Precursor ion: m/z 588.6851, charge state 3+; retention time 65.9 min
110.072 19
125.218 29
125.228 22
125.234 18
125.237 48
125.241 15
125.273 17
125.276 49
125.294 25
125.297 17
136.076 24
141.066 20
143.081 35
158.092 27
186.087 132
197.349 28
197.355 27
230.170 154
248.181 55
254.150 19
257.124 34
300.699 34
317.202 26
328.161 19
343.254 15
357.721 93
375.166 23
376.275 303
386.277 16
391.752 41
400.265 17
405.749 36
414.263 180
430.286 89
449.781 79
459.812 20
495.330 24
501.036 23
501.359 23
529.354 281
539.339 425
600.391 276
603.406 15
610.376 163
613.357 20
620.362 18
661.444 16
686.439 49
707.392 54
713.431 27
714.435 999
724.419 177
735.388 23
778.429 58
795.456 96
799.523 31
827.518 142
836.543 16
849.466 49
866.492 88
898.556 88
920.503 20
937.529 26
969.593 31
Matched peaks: 136.08 imm(Y), 143.08 int. AA, 158.09 int. AN-CO, 186.09 int. AN, 230.17 tag ion, 257.12 int. AAN, 317.20 b(1), 328.16 int. AAAN, 376.28 y(1), 430.29 b(2), 501.36 a(3), 529.35 b(3), 539.34 y(2), 600.39 b(4), 610.38 y(3), 686.44 a(5), 707.39 y(4)-NH3, 714.44 b(5), 724.42 y(4), 778.43 y(5)-NH3, 795.46 y(5), 799.52 a(6), 827.52 b(6), 849.47 y(6)-NH3, 866.49 y(6), 898.56 b(7), 920.50 y(7)-NH3, 937.53 y(7), 969.59 b(8)
Top hit: [TMT6plex]-SLVANLAAANAYK[TMT6plex]
How sure: 0.99
Alternatives: -
Mods: a TMT 6/10/11-plex tag on the N-terminus and a TMT 6/10/11-plex tag on K13
Monoisotopic mass: 1763.0347 Da
Mass error: -0.7 ppm
Intensity explained: 77%
Bonds covered: 12 of 12
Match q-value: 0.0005
Taxon: Gadus morhua
Stretches of unproven order: none

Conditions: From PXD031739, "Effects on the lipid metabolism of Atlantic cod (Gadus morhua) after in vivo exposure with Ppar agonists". Organism: Gadus morhua. Experimental condition: material: liver. The enzyme used for digestion was trypsin. Recorded with HCD fragmentation (instrument: Q Exactive).